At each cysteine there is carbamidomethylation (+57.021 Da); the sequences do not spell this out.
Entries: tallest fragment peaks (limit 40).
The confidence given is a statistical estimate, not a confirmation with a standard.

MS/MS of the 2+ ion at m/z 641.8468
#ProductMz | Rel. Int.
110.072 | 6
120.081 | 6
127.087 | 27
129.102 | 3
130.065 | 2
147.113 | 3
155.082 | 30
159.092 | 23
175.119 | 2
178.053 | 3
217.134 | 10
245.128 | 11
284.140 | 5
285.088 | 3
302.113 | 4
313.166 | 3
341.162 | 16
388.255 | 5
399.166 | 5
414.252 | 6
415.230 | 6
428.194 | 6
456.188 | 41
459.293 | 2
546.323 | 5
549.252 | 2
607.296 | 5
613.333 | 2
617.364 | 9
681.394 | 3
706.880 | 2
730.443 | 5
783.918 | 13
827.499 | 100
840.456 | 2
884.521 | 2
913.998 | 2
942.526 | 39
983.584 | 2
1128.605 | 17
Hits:
- GPWDPLASAAGLK 99%
PTMs: none; Formula: C59H91N15O17; Theoretical neutral mass: 1281.6717 Da; Bonds covered: 10 of 12; Protein: DnaJ homolog subfamily B member 6 (DNAJB6, O75190); Location: 290-302; Species: Homo sapiens; Order not shown by the fragments: A10-L12
Peak assignments: 127.087 = a2, 129.102 = y1-H2O, 147.113 = y1, 155.082 = b2, 159.092 = imm(W), 284.140 = internal-PW, 302.113 = internal-WD, 313.166 = a3, 341.162 = b3, 388.255 = y4, 399.166 = internal-PWD, 414.252 = y9^2, 428.194 = a4, 456.188 = b4, 459.293 = y5, 546.323 = y6, 613.333 = y12^2, 617.364 = y7, 730.443 = y8, 827.499 = y9, 942.526 = y10, 1128.605 = y11

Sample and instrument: Sample: Homo sapiens. Conditions of this sample: strain: U2OS; material: cells; method: Q Exactive HF; fraction: F5. Fragmentation was carried out by HCD.